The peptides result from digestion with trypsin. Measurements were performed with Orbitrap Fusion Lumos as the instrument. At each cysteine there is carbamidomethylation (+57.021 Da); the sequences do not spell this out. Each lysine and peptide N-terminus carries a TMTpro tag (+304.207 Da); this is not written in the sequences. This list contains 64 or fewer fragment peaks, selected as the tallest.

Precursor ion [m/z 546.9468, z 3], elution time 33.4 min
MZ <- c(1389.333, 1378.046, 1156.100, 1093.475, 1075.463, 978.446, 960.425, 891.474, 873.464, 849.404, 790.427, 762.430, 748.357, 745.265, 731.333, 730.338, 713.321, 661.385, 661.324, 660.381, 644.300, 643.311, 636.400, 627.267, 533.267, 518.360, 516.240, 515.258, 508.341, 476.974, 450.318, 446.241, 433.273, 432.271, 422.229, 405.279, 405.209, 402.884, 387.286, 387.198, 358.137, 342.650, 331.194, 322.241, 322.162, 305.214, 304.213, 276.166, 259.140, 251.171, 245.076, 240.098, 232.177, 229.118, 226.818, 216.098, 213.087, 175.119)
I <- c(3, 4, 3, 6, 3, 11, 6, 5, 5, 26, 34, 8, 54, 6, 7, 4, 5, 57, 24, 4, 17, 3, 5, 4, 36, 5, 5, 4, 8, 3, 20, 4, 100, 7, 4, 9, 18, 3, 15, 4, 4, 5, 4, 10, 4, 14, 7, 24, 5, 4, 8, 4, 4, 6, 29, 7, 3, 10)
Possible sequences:
  QLDETSQQETR - 99%
Mods: only the fixed ones
Chemical formula: C60[13C]7H112N18[15N]2O27
Mass error: +0.3 ppm
Matched intensity: 74%
Cleavages seen: 10 of 10
Precursor neutral mass: 1637.819 Da
Ions assigned: 175.12 is y1, 216.10 is internal SQ, 229.12 is internal LD, 245.08 is internal DE, 259.14 is y2-NH3, 276.17 is y2, 305.21 is tag ion, 322.16 is y5-H2O++, 387.20 is y3-H2O, 405.21 is y3, 405.28 is a1, 433.27 is b1, 515.26 is y4-H2O, 516.24 is y4-NH3, 518.36 is a2, 533.27 is y4, 643.31 is y5-H2O, 644.30 is y5-NH3, 661.32 is y5, 661.39 is b3, 731.33 is y6-NH3, 748.36 is y6, 762.43 is a4, 790.43 is b4, 849.40 is y7, 873.46 is b5-H2O, 891.47 is b5, 978.45 is y8, 1075.46 is y9-H2O, 1093.48 is y9